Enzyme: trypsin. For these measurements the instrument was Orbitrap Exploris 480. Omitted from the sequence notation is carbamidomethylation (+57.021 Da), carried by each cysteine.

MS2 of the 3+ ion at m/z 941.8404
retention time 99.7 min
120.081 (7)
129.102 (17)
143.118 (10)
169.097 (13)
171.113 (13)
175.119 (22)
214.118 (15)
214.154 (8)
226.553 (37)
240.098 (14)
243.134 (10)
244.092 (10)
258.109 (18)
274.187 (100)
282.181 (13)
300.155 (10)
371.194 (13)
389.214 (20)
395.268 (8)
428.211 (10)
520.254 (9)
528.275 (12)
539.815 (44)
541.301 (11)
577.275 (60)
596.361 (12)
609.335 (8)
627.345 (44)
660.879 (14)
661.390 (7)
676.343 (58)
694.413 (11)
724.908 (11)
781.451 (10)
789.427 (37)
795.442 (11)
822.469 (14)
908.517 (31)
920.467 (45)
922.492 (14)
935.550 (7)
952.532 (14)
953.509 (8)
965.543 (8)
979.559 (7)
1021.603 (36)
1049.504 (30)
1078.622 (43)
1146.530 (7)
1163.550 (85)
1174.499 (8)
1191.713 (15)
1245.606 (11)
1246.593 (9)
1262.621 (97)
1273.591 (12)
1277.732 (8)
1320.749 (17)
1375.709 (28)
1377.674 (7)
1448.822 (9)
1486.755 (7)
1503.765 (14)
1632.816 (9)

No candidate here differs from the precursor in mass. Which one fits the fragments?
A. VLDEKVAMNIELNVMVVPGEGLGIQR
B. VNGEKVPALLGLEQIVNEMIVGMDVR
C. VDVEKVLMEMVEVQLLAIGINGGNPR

B
The b and y ion matches total 1 for A, 29 for B and 2 for C.

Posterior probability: 0.99
Annotation: LG-CO internal 143.118, PA internal 169.097, LG internal 171.113, y1+ 175.119, b2+ 214.118, EQ-H2O internal 240.098, LE internal 243.134, NE internal 244.092, EQ internal 258.109, y2+ 274.187, PAL internal 282.181, GLE internal 300.155, LEQ internal 371.194, y3+ 389.214, PALL internal 395.268, GLEQ internal 428.211, y4+ 520.254, b5+ 528.275, b11++ 539.815, y5+ 577.275, b12++ 596.361, b6-H2O+ 609.335, b6+ 627.345, b13++ 660.879, y6+ 676.343, b14++ 724.908, b15++ 781.451, y7+ 789.427, b8+ 795.442, b16-NH3++ 822.469, b9+ 908.517, y8+ 920.467, b18++ 952.532, b10+ 1021.603, y9+ 1049.504, b11+ 1078.622, y10-NH3+ 1146.530, y10+ 1163.550, b12+ 1191.713, y11+ 1262.621, b13+ 1320.749, y12+ 1375.709, y13+ 1503.765, y14+ 1632.816